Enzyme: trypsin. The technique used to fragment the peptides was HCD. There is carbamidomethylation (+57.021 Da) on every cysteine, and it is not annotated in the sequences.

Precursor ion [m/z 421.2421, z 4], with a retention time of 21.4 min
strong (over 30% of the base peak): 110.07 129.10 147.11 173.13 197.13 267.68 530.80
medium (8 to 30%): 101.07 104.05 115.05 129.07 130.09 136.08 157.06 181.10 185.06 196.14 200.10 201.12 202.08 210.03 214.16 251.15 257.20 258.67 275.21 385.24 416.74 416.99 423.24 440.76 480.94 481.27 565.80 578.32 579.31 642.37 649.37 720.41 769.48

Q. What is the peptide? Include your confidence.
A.
1. QIATLHAQVADMKKK: confident, 99%

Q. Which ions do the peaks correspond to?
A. 101.07 a1 | 104.05 M immonium | 110.07 H immonium | 129.10 y1-18 | 130.09 y1-17 | 147.11 y1 | 214.16 a2 | 257.20 y2-18 | 267.68 y4^2 | 275.21 y2 | 416.74 parent-18^4 | 416.99 parent-18^4 13C | 423.24 b8-18^2 | 480.94 y13^3 | 481.27 y13^3 13C | 565.80 b11-18^2 | 578.32 y10^2 | 649.37 y5 | 720.41 y6

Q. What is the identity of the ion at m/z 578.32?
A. m/z 578.32 = y10^2; the last 10 residues (HAQVADMKKK), charge 2+.

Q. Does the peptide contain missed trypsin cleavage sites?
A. Count: 2. Location: after K13 and K14.